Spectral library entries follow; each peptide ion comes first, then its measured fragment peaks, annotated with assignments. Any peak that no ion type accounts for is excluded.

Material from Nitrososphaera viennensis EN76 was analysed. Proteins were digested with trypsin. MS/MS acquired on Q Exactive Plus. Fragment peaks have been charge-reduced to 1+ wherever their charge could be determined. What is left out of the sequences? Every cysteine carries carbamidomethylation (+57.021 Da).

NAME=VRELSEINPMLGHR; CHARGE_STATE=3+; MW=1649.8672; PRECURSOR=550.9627
mass | Abundance | label
175.119 | 162 | y1
201.105 | 56 | internal-PM-CO
228.135 | 30 | internal-IN
229.100 | 58 | internal-PM
369.199 | 240 | y3
482.284 | 492 | y4
613.326 | 172 | y5
686.389 | 49 | a6
710.379 | 753 | y6
714.377 | 999 | b6
824.421 | 95 | y7
827.462 | 216 | b7
941.512 | 291 | b8
Confidence: confident, 99%